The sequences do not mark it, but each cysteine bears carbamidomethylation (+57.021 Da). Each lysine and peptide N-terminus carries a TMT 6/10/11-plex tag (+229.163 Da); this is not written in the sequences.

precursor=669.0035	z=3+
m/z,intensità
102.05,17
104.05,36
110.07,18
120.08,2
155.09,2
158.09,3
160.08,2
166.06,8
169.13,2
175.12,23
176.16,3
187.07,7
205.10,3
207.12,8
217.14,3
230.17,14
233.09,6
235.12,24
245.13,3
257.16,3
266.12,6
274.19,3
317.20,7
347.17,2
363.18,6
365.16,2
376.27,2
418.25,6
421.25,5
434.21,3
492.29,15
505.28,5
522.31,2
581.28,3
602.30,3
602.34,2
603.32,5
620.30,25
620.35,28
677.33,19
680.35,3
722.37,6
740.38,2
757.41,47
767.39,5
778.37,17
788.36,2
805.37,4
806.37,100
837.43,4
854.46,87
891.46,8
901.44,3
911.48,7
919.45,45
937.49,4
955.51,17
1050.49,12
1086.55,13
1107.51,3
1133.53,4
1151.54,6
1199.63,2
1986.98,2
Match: STSDGELMTPHQAFVR
Reliability: 0.99
Mods: only the fixed ones | Monoisotopic mass: 2003.9938 Da | Precursor mass error: -2.5 ppm | Matched intensity: 93% | Bonds covered: 15 of 15 | Protein: Dolichyl-diphosphooligosaccharide--protein glycosyltransferase subunit 2 (NEMVEDRAFT_v1g245416, A7SI16) | Residues: 442-457 | Species: Nematostella vectensis | Precursor neutral mass: 2003.989 Da
What each peak is: 102.05 (Imm-E); 104.05 (Imm-M); 110.07 (Imm-H); 120.08 (Imm-F); 158.09 (y1-NH3); 175.12 (y1); 187.07 (int(GE)); 205.10 (int(MT-CO)); 207.12 (int(PH-CO)); 217.14 (int(LM-CO)); 230.17 (intact tag); 233.09 (int(MT)); 235.12 (int(PH)); 245.13 (int(LM)); 257.16 (y2-NH3); 266.12 (int(HQ)); 274.19 (y2); 317.20 (b1); 347.17 (int(QAF)); 363.18 (int(PHQ)); 418.25 (b2); 421.25 (y3); 434.21 (int(PHQA)); 492.29 (y4); 505.28 (b3); 581.28 (int(PHQAF)); 602.30 (b4-H2O); 603.32 (y5-NH3); 620.30 (b4); 620.35 (y5); 677.33 (b5); 680.35 (int(PHQAFV)); 740.38 (y6-NH3); 757.41 (y6); 778.37 (a6); 788.36 (b6-H2O); 806.37 (b6); 837.43 (y7-NH3); 854.46 (y7); 891.46 (a7); 901.44 (b7-H2O); 919.45 (b7); 937.49 (y8-H2O); 955.51 (y8); 1050.49 (b8); 1086.55 (y9); 1133.53 (b9-H2O); 1151.54 (b9); 1199.63 (y10)

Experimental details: Material from Nematostella vectensis was analysed. Sample details: material: decellularized mesoglea (extracellular matrix). The enzyme used for digestion was trypsin. What were the spectra measured on? Q Exactive.